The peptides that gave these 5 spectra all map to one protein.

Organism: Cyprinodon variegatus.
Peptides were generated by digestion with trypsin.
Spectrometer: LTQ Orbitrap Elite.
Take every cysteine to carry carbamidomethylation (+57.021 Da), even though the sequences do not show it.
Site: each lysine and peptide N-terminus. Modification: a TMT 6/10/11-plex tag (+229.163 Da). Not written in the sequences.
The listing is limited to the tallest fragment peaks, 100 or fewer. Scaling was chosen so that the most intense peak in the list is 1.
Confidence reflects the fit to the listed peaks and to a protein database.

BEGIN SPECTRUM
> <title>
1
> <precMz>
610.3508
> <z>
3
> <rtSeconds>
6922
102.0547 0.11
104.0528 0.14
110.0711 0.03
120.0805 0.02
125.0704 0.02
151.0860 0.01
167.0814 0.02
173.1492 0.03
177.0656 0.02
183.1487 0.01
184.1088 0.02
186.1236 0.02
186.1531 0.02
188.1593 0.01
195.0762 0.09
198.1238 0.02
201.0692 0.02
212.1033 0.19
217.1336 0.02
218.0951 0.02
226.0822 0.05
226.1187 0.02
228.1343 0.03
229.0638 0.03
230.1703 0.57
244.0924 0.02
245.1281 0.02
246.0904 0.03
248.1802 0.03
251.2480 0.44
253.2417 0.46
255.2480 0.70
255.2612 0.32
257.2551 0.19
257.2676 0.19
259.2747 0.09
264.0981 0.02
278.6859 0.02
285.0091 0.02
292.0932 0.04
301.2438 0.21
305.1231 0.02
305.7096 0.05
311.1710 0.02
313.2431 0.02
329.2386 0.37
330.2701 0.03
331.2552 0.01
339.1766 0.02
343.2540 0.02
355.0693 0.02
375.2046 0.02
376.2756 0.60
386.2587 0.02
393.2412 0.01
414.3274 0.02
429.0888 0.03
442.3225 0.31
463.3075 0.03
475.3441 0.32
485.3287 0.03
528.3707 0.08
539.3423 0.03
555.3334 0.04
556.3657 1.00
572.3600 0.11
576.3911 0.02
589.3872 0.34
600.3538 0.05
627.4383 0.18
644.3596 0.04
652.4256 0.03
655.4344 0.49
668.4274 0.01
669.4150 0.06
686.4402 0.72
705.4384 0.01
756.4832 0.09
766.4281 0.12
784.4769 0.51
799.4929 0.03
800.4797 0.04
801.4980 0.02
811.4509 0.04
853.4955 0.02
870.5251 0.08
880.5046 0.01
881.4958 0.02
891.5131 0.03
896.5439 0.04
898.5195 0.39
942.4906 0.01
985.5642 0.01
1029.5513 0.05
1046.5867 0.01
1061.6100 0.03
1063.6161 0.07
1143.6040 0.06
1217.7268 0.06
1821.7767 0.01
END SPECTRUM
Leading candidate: VLNVENMNPNVK
Certainty: 0.99
Assignments:
- y1, 376.2756
- y2, 475.3441
- y3, 589.3872
- y4, 686.4402
- y5, 800.4797
- b1, 329.2386
- b2, 442.3225
- b3, 556.3657
- b4, 655.4344
- b5, 784.4769
- b6, 898.5195
- b7, 1029.5513
- b8, 1143.6040
- y3-NH3, 572.3600
- y4-H2O, 668.4274
- y4-NH3, 669.4150
- b3-NH3, 539.3423
- b6-H2O, 880.5046
- b6-NH3, 881.4958
- a1, 301.2438
- a2, 414.3274
- a3, 528.3707
- a4, 627.4383
- a5, 756.4832
- a6, 870.5251
- int. NP-CO, 184.1088
- int. NP, 212.1033
- int. NM-CO, 218.0951
- int. EN-H2O, 226.0822
- int. LN, 228.1343
- int. EN, 244.0924
- int. NM, 246.0904
- int. PNV, 311.1710
- immonium E, 102.0547
- immonium M, 104.0528
- intact tag, 230.1703

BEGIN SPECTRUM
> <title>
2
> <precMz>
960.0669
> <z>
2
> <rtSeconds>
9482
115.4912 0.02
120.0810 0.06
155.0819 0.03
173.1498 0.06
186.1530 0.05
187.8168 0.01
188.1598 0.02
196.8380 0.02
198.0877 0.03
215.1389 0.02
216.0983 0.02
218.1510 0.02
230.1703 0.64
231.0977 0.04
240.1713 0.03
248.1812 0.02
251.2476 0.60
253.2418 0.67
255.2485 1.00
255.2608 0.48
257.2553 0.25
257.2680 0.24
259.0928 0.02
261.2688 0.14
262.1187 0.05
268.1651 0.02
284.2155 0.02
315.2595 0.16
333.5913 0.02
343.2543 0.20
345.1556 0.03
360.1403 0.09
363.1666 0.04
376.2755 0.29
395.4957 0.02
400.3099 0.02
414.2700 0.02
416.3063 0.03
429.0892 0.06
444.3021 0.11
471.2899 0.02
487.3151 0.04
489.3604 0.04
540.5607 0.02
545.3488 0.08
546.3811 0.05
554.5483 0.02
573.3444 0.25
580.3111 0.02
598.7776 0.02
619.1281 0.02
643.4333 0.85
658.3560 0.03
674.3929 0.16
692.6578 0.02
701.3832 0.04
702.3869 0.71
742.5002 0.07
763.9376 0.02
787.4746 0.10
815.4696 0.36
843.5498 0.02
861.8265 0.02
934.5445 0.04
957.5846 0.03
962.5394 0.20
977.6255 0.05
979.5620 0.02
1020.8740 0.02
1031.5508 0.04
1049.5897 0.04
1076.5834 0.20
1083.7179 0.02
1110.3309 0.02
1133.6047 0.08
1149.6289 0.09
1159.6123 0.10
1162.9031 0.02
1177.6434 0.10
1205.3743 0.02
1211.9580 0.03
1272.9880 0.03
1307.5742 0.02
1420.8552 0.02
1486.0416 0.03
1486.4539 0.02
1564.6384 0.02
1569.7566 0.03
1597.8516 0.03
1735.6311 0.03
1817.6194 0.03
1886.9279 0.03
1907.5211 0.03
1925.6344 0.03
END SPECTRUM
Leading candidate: LTEEIFNTVPGIK
Certainty: 0.99
Assignments:
- y1, 376.2755
- y2, 489.3604
- y3, 546.3811
- y4, 643.4333
- y5, 742.5002
- y6, 843.5498
- y7, 957.5846
- b1, 343.2543
- b2, 444.3021
- b3, 573.3444
- b4, 702.3869
- b5, 815.4696
- b6, 962.5394
- b7, 1076.5834
- b8-H2O, 1159.6123
- a1, 315.2595
- a2, 416.3063
- a3, 545.3488
- a4, 674.3929
- a5, 787.4746
- a6, 934.5445
- int. PGI, 268.1651
- int. FNT-H2O, 345.1556
- int. TEE, 360.1403
- int. FNT, 363.1666
- immonium F, 120.0810
- intact tag, 230.1703

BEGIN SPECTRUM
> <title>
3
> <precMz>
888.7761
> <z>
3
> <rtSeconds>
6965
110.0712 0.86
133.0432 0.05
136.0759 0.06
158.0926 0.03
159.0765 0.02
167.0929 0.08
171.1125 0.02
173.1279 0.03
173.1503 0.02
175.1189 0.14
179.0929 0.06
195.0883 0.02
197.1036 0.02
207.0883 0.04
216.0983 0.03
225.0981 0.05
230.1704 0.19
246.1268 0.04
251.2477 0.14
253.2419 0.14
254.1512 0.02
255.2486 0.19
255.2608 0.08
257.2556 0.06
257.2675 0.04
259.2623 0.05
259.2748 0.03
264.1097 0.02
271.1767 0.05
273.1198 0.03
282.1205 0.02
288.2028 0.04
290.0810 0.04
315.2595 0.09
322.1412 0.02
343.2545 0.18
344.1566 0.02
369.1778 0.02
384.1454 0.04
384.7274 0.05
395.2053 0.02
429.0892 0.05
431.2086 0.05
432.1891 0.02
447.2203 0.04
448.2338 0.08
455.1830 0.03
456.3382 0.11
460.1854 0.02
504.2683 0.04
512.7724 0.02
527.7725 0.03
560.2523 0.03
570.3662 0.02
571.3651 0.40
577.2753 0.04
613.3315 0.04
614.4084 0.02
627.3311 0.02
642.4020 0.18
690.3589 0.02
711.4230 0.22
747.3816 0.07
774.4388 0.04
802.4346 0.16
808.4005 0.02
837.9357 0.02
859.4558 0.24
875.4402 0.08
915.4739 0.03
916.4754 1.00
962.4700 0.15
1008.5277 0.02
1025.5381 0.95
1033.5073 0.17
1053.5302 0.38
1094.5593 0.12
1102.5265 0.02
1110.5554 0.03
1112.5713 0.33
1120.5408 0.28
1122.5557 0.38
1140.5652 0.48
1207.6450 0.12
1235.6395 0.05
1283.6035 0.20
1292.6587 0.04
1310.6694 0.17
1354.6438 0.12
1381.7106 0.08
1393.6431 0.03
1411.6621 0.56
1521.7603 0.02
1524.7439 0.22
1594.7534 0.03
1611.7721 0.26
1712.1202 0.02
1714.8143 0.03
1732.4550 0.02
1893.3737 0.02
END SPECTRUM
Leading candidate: ILDACGGHSIGAYSASQGIECIR
Certainty: 0.99
Assignments:
- y1, 175.1189
- y2, 288.2028
- y3, 448.2338
- y4, 577.2753
- y5, 690.3589
- y6, 747.3816
- y7, 875.4402
- y8, 962.4700
- y9, 1033.5073
- y10, 1120.5408
- y11, 1283.6035
- y12, 1354.6438
- y13, 1411.6621
- y14, 1524.7439
- y15, 1611.7721
- b1, 343.2545
- b2, 456.3382
- b3, 571.3651
- b4, 642.4020
- b5, 802.4346
- b6, 859.4558
- b7, 916.4754
- b8, 1053.5302
- b9, 1140.5652
- b10++, 627.3311
- b11, 1310.6694
- b12, 1381.7106
- y1-NH3, 158.0926
- y2-NH3, 271.1767
- y3-NH3, 431.2086
- y4-NH3, 560.2523
- y10-H2O, 1102.5265
- y13-H2O, 1393.6431
- y15-NH3, 1594.7534
- b9-H2O, 1122.5557
- b10-H2O, 1235.6395
- b11-H2O, 1292.6587
- a1, 315.2595
- a4, 614.4084
- a5, 774.4388
- a8, 1025.5381
- a9, 1112.5713
- int. SA, 159.0765
- int. GH-CO, 167.0929
- int. IG, 171.1125
- int. GH, 195.0883
- int. HS-CO, 197.1036
- int. HS-H2O, 207.0883
- int. SQ, 216.0983
- int. HS, 225.0981
- int. GHS-H2O, 264.1097
- int. SQG, 273.1198
- int. GHS, 282.1205
- int. EC, 290.0810
- int. AYS, 322.1412
- int. ASQG, 344.1566
- int. GHSI, 395.2053
- int. LDAC, 460.1854
- immonium H, 110.0712
- immonium C(cam), 133.0432
- immonium Y, 136.0759
- intact tag, 230.1704

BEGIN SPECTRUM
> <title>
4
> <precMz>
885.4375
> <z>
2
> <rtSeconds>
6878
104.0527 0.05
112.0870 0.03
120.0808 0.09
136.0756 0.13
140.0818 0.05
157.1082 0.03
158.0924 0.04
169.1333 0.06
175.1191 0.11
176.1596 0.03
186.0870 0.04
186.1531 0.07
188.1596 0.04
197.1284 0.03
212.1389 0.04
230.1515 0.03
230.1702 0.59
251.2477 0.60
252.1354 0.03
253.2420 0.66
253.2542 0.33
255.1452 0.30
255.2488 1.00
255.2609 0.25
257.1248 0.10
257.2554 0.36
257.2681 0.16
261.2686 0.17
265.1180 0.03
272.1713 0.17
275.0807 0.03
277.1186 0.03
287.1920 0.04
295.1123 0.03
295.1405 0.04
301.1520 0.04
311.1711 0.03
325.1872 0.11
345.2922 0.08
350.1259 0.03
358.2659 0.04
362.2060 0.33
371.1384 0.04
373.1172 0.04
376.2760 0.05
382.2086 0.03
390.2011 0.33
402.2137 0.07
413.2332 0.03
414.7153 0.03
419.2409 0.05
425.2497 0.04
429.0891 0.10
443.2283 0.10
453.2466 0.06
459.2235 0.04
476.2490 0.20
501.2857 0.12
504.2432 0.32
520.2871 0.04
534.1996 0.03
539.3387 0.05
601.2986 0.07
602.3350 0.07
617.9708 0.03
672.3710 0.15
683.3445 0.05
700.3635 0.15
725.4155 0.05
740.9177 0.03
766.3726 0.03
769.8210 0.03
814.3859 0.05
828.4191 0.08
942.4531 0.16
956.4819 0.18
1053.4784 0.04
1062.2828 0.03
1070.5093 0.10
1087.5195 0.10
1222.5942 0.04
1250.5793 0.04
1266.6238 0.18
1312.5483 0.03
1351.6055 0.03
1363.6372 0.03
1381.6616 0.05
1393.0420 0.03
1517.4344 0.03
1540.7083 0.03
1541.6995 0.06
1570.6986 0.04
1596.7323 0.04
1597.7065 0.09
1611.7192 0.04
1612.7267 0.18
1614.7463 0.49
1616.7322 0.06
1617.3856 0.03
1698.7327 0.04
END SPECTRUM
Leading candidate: CNPVQGAMYTFPR
Certainty: 0.99
Assignments:
- y1, 175.1191
- y2, 272.1713
- y3, 419.2409
- y4, 520.2871
- y5, 683.3445
- y6, 814.3859
- y8, 942.4531
- y9, 1070.5093
- y11, 1266.6238
- b1, 390.2011
- b2, 504.2432
- b3, 601.2986
- b4, 700.3635
- b5, 828.4191
- b7, 956.4819
- b8, 1087.5195
- b9, 1250.5793
- y1-H2O, 157.1082
- y1-NH3, 158.0924
- y2-NH3, 255.1452
- y3-NH3, 402.2137
- y9-NH3, 1053.4784
- y12-NH3, 1363.6372
- a1, 362.2060
- a2, 476.2490
- a4, 672.3710
- a9, 1222.5942
- int. QGA, 257.1248
- int. NPV, 311.1711
- int. PVQ, 325.1872
- int. PVQG, 382.2086
- int. PVQGA, 453.2466
- immonium M, 104.0527
- immonium R-NH3, 112.0870
- immonium F, 120.0808
- immonium Y, 136.0756
- intact tag, 230.1702

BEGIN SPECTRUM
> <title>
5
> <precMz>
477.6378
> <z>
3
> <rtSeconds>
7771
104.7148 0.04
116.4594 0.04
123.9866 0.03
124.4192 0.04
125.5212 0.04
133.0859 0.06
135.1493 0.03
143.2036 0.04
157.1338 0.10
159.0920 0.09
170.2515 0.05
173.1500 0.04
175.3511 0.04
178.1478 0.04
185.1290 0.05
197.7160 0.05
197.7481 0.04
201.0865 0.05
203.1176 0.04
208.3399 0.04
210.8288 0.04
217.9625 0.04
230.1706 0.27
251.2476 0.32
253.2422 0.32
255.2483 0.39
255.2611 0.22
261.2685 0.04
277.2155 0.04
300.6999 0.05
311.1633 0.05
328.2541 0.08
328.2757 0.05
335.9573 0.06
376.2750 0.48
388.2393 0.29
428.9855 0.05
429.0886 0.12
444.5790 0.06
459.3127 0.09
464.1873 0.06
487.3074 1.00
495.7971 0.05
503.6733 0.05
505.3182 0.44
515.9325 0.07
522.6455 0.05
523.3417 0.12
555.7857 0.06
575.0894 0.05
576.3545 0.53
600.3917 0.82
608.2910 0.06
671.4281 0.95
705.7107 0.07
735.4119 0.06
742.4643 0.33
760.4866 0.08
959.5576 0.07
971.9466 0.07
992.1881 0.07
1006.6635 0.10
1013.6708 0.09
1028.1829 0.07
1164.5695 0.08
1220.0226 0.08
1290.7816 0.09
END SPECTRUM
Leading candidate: SAVLAALAEK
Certainty: 0.99
Assignments:
- y1, 376.2750
- y2, 505.3182
- y3, 576.3545
- b2, 388.2393
- b3, 487.3074
- b4, 600.3917
- b5, 671.4281
- b6, 742.4643
- a3, 459.3127
- int. LA-CO, 157.1338
- int. LA, 185.1290
- int. AE, 201.0865
- intact tag, 230.1706

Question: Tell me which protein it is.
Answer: alanine transaminase (A0A3Q2CKY3).

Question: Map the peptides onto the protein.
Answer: VLNVENMNPNVK (523-534), ILDACGGHSIGAYSASQGIECIR (614-636), SAVLAALAEK (883-892), LTEEIFNTVPGIK (895-907), CNPVQGAMYTFPR (908-920).

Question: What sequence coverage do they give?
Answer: Of 997 residues, they cover 71 (7%).